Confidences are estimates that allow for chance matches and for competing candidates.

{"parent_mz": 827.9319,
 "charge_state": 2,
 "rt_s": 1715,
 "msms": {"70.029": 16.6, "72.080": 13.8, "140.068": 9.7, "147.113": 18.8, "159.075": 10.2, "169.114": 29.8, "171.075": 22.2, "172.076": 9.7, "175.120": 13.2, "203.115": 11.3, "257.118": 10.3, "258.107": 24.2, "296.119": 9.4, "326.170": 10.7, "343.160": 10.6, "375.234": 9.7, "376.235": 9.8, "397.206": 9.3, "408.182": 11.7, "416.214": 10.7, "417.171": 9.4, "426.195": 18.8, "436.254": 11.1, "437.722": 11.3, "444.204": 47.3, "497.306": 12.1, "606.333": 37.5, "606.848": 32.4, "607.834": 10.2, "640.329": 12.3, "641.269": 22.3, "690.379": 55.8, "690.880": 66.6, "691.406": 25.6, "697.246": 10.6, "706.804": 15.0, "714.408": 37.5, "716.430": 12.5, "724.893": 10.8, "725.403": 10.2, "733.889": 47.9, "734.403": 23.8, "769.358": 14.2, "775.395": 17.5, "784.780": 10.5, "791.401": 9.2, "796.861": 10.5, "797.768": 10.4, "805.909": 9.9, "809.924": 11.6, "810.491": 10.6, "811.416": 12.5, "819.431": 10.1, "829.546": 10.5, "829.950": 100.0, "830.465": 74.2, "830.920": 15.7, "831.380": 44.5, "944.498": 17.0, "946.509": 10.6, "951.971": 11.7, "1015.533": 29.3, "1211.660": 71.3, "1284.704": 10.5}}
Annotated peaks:
imm. V	72.080
b2-H2O	171.075
y1	175.120
b3-H2O	258.107
internal SSPA	343.160
y3	375.234
internal PVAE	397.206
a5	416.214
b5-H2O	426.195
internal PAPVA	436.254
b5	444.204
y11++	606.333
b7	640.329
y13++	690.379
y13++ isotope	690.880
y6	714.408
y14-H2O++	724.893
y14++	733.889
precursor-NH3++	819.431
y8	944.498
y9	1015.533
y11	1211.660
Top hit: TSSPAPVAETPEISIR, probability 99%
Mods: none; Molecular formula: C71H119N19O26; Monoisotopic mass: 1653.8574 Da; Error: -4.9 ppm; Share of listed intensity explained: 44%; Bond coverage: 8 of 15; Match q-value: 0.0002; Source protein: Winged helix-turn-helix domain-containing protein (MEALZ_1813, G4T1R7); Organism: Methylotuvimicrobium alcaliphilum; Precursor neutral mass: 1653.849 Da; Stretches of unproven order: T1-S2, P4-A5, P6-V7, E9-T10, P11-I13, S14-I15

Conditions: The sample is from Methylotuvimicrobium alcaliphilum 20Z. Recorded for this sample: material: cells; medium: Pi medium with methane. The digesting enzyme was trypsin. Note that the instrument was 6550 iFunnel Q-TOF LC/MS.